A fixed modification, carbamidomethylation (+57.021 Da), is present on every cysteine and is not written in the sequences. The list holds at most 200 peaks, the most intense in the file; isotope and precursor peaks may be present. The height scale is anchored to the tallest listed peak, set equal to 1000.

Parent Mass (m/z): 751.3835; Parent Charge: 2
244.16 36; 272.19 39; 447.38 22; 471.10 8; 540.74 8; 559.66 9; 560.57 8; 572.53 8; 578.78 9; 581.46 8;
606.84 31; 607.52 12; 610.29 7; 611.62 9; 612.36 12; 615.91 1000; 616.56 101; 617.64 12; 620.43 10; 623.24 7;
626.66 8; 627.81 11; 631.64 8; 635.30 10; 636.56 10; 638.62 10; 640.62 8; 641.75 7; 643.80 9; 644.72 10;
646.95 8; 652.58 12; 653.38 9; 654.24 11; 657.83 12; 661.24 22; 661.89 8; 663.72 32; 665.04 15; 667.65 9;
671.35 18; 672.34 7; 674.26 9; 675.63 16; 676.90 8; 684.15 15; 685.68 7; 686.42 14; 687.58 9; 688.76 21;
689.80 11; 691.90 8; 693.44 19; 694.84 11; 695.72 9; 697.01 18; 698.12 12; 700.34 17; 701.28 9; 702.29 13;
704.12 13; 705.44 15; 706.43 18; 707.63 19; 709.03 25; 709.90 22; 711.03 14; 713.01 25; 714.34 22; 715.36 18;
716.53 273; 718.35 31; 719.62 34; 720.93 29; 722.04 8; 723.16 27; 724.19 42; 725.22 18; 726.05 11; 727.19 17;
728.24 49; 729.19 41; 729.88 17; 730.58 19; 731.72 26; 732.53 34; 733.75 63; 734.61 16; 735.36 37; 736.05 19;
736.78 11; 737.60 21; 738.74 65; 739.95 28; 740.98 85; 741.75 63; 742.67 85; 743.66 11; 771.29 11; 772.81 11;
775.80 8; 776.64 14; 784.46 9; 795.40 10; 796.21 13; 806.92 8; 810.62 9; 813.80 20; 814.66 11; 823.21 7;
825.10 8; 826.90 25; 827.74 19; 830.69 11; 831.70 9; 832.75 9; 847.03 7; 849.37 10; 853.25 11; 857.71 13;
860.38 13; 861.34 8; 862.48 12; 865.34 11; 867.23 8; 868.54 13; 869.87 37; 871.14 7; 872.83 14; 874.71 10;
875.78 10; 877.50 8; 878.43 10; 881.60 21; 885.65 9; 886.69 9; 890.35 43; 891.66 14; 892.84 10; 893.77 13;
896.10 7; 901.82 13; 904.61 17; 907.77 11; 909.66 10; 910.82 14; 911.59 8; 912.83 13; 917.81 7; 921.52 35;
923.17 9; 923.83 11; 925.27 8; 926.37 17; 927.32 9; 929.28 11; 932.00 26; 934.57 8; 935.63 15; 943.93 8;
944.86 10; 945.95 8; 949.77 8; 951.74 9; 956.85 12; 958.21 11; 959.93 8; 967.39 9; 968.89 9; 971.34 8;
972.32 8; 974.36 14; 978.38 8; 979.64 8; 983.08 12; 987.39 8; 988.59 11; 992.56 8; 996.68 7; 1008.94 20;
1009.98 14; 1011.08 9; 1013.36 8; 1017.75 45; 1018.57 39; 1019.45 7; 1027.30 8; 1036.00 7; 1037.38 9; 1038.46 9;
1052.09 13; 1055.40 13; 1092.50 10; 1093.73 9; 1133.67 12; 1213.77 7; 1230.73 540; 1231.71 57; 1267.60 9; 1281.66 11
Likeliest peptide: no confident match

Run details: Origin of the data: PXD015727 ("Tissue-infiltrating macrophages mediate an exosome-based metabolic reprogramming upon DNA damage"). Sampled organism(s): Mus musculus. Experimental condition: run type: fraction series; material: bone marrow-derived macrophage conditioned medium; medium: serum-free medium; time: 24 hours culture; extract: SDS-PAGE gel slices, in-gel trypsin digest. Digestion protease: trypsin. The mass spectrometer used for acquisition was LTQ Orbitrap. Fragment m/z values are accurate only to about 0.5.